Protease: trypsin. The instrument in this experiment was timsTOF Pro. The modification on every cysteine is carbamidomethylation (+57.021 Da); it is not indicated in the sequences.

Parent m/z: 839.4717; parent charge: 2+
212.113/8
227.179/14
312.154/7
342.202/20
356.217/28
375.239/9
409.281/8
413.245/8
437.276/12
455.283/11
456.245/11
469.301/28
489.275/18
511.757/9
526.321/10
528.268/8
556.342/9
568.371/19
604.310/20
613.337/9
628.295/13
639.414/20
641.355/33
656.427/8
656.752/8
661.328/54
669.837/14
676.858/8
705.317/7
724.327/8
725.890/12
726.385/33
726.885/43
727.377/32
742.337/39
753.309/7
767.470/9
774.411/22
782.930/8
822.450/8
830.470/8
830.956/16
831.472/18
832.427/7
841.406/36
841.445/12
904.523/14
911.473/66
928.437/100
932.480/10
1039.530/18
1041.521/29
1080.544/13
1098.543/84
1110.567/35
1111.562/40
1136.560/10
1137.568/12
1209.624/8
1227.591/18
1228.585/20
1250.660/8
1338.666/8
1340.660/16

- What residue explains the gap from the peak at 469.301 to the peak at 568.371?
  That is a gap of 99.070, so it matches valine (V) (residue mass 99.068).

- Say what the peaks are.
  m/z 375.239: y3
m/z 489.275: y4
m/z 604.310: y5
m/z 661.328: y6
m/z 774.411: y7
m/z 911.473: y8
m/z 456.245: y8++
m/z 1039.530: y9
m/z 1110.567: y10
m/z 1209.624: y11
m/z 1338.666: y12
m/z 669.837: y12++
m/z 726.385: y13++
m/z 782.930: y14++
m/z 227.179: b2
m/z 469.301: b4
m/z 568.371: b5
m/z 639.414: b6
m/z 767.470: b7
m/z 904.523: b8
m/z 511.757: y9-NH3++
m/z 830.470: precursor-H2O++
m/z 830.956: precursor-NH3++
m/z 342.202: internal LEV
m/z 356.217: internal ILE
m/z 726.885: y13++ isotope
m/z 1111.562: y10 isotope

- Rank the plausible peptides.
  LILEVAQHLGDNTVR
Posterior probability: 0.99

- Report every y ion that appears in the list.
  y3, y4, y5, y6, y7, y8, y9, y10, y11, y12, y13 and y14.

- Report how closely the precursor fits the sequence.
  The calculated m/z is 839.4678, so the error is +4.7 ppm.

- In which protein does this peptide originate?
  ATP synthase subunit beta (EDS130_LOCUS9591, A0A813ZAF3, Adineta ricciae), residues 112 to 126; number of other genes with the same peptide: 8.

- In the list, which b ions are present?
  b2, b4, b5, b6, b7 and b8.